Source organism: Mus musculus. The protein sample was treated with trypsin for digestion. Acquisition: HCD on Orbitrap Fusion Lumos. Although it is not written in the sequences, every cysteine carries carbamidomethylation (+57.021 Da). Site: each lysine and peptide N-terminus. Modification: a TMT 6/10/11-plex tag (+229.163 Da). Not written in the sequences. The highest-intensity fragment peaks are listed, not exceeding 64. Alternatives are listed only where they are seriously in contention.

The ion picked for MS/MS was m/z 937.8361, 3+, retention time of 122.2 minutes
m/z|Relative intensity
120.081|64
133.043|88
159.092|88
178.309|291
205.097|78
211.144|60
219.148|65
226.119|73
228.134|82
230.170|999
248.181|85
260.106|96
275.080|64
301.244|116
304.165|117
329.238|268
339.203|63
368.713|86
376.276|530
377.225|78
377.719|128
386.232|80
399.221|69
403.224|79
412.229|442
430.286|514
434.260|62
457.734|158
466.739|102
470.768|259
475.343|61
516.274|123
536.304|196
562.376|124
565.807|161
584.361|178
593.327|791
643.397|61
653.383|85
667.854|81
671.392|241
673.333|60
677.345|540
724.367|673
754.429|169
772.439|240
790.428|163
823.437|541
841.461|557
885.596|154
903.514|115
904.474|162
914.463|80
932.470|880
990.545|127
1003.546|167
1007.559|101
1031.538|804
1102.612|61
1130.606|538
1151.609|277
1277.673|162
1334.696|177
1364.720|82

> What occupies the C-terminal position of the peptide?
Lysine (K).

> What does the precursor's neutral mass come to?
From (m/z − 1.00728) × 3 we get 2810.486 Da.

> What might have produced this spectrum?
- VTPGSTCVVFGLGGVGSAIVMGCK (0.99)

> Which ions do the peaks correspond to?
tag ion: 230.170
b7: 932.470
b8: 1031.538
y3: 593.327
y4: 724.367
y5: 823.437
b9: 1130.606
y1: 376.276
b2: 430.286
y9: 1151.609
b1: 329.238
b5: 671.392
b6: 772.439
y2: 536.304
b4: 584.361
b11: 1334.696
b6-H2O: 754.429
a8: 1003.546
a7: 904.474
b10: 1277.673
internal VFG: 304.165
a1: 301.244
y7: 1007.559
internal CV: 260.106
imm(C(cam)): 133.043
b5-H2O: 653.383
y12: 1364.720
internal GLG: 228.134
b7-H2O: 914.463
internal FG: 205.097
imm(F): 120.081
a9: 1102.612
a5: 643.397

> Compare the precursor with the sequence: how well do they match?
The calculated value is m/z 937.8372, and the resulting error is -1.2 ppm.

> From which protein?
Alcohol dehydrogenase 6A (class V) (Adh6a, E9Q5Z6), residues 190 to 213.

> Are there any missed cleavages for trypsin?
Zero.